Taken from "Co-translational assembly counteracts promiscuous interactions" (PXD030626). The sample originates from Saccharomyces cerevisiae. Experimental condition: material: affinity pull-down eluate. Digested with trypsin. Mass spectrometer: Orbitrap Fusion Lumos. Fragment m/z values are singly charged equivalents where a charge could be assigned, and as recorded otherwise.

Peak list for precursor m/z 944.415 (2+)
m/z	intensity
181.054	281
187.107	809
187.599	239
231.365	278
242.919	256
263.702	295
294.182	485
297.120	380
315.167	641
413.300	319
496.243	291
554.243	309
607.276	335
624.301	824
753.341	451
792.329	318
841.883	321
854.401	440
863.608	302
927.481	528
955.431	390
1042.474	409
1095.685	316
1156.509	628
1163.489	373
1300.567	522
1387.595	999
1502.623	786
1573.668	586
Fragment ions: 1387.595 -> y13, 624.301 -> y5, 187.107 -> b2, 1502.623 -> y14, 315.167 -> b3, 1156.509 -> y10, 1573.668 -> y15, 1300.567 -> y12, 294.182 -> y2, 753.341 -> y6, 854.401 -> y7, 1042.474 -> y9, 955.431 -> y8, 607.276 -> y5-NH3, 496.243 -> y4
First choice: SVQADSGSNSTTEQSDFK
Assignment confidence: 0.99
Elemental formula: C75H118N22O35 | Matched intensity: 66% | Cleavages seen: 13 of 17 | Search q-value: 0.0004 | Taxon: Saccharomyces cerevisiae | Observed mass: 1886.815 Da | Order not shown by the fragments: S1-V2, G7-S8, S15-D16, F17-K18